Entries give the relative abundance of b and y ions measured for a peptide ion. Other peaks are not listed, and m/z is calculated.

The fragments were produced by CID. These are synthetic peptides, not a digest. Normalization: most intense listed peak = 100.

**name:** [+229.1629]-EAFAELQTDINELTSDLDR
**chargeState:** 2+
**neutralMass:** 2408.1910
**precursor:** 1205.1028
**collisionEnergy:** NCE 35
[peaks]
(359.213 11) b1+
(403.230 19) y3+
(430.250 22) b2+
(518.257 5) y4+
(531.757 1) y9++
(577.318 39) b3+
(605.289 9) y5+
(648.355 34) b4+
(706.337 15) y6+
(760.365 4) y13++
(777.398 74) b5+
(816.907 1) y14++
(819.421 23) y7+
(890.482 51) b6+
(948.463 9) y8+
(990.481 6) y17++
(1018.541 45) b7+
(1062.506 27) y9+
(1119.588 16) b8+
(1175.590 100) y10+
(1234.615 89) b9+
(1290.617 26) y11+
(1347.699 24) b10+
(1391.665 47) y12+
(1461.742 11) b11+
(1519.724 31) y13+
(1590.785 23) b12+
(1632.807 44) y14+
(1703.869 15) b13+
(1761.850 25) y15+
(1804.917 5) b14+
(1832.887 22) y16+
(1891.949 1) b15+
(1979.956 14) y17+

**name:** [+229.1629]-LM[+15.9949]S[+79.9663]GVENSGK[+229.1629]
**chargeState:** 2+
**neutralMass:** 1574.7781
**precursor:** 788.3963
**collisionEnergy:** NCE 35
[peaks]
(343.254 15) b1+
(376.276 39) y1+
(382.211 4) y5++
(431.745 3) y6++
(433.297 17) y2+
(460.256 4) y7++
(490.290 12) b2+
(520.329 16) y3+
(543.755 5) y8++
(617.273 20) y9++
(634.372 52) y4+
(657.288 14) b3+
(714.310 13) b4+
(763.415 77) y5+
(813.378 18) b5+
(862.483 9) y6+
(919.505 100) y7+
(942.421 19) b6+
(1056.463 8) b7+
(1086.503 18) y8+
(1143.495 3) b8+
(1200.517 11) b9+
(1233.538 6) y9+

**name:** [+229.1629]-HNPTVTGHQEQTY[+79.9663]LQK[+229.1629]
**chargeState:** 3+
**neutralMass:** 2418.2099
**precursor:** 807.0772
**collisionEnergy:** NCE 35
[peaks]
(340.190 1) b4++
(367.229 4) b1+
(376.276 26) y1+
(389.724 1) b5++
(481.272 11) b2+
(504.334 13) y2+
(537.288 14) b8++
(545.281 12) y6++
(578.325 5) b3+
(601.317 31) b9++
(609.802 56) y7++
(617.418 20) y3+
(665.839 39) b10++
(673.831 7) y8++
(679.372 9) b4+
(729.868 30) b11++
(742.361 31) y9++
(770.872 52) y10++
(778.441 28) b5+
(780.392 100) b12++
(821.395 10) y11++
(860.448 14) y4+
(870.930 7) y12++
(879.489 9) b6+
(901.907 14) b13++
(921.453 5) y13++
(936.510 13) b7+
(958.449 13) b14++
(961.496 22) y5+
(969.980 15) y14++
(1022.478 5) b15++
(1027.001 13) y15++
(1073.569 26) b8+
(1089.554 2) y6+
(1201.628 15) b9+
(1218.597 4) y7+
(1330.670 7) b10+
(1346.656 1) y8+
(1458.729 4) b11+

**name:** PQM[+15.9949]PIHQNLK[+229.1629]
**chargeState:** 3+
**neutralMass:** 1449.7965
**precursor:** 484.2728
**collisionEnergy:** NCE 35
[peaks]
(226.119 24) b2+
(245.184 3) y2++
(360.679 12) b6++
(366.234 12) y4++
(373.154 18) b3+
(376.276 48) y1+
(424.708 24) b7++
(434.764 34) y5++
(470.207 46) b4+
(489.360 15) y2+
(491.306 6) y6++
(538.271 12) b9++
(539.832 60) y7++
(583.291 15) b5+
(603.403 36) y3+
(613.350 100) y8++
(677.379 18) y9++
(720.350 18) b6+
(731.461 10) y4+
(868.520 3) y5+

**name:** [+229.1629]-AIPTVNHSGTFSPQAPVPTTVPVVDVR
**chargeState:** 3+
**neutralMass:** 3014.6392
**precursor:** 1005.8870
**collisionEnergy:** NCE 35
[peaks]
(301.207 4) b1+
(342.706 4) y6++
(389.214 3) y3+
(414.291 11) b2+
(442.764 2) y8++
(488.283 1) y4+
(493.287 6) y9++
(511.344 3) b3+
(525.301 11) b8++
(541.814 4) y10++
(553.811 6) b9++
(587.351 4) y5+
(591.348 12) y11++
(604.335 10) b10++
(612.392 4) b4+
(675.393 7) y13++
(677.869 14) b11++
(684.404 45) y6+
(711.460 16) b5+
(721.385 40) b12++
(739.422 4) y14++
(769.912 7) b13++
(783.472 10) y7+
(787.949 14) y15++
(825.503 20) b6+
(831.465 7) y16++
(833.941 32) b14++
(869.460 92) b15++
(884.520 12) y8+
(917.986 12) b16++
(955.523 21) y18++
(962.562 27) b7+
(967.520 81) b17++
(984.033 100) y19++
(985.568 52) y9+
(1016.047 4) b18++
(1027.549 9) y20++
(1049.594 9) b8+
(1066.571 10) b19++
(1082.620 67) y10+
(1096.079 13) y21++
(1106.616 9) b9+
(1117.094 13) b20++
(1153.100 1) y22++
(1166.629 35) b21++
(1181.689 9) y11+
(1202.635 5) y23++
(1207.663 5) b10+
(1215.155 10) b22++
(1253.158 6) y24++
(1264.689 6) b23++
(1278.742 97) y12+
(1301.685 21) y25++
(1314.223 12) b24++
(1349.779 15) y13+
(1354.732 9) b11+
(1358.227 10) y26++
(1371.737 36) b25++
(1421.271 19) b26++
(1441.764 16) b12+
(1477.837 7) y14+
(1538.816 3) b13+
(1574.890 26) y15+
(1661.922 9) y16+
(1666.875 2) b14+
(1737.912 7) b15+
(1808.990 2) y17+
(1834.965 2) b16+
(1967.060 1) y19+

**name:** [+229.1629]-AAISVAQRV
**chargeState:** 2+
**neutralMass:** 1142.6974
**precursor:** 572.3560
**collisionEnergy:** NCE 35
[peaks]
(274.187 9) y2+
(301.207 27) b1+
(372.244 38) b2+
(402.246 13) y3+
(473.283 21) y4+
(485.328 51) b3+
(513.817 100) b8++
(659.383 38) y6+
(671.429 49) b5+
(742.466 55) b6+
(772.468 54) y7+
(843.505 48) y8+
(870.525 27) b7+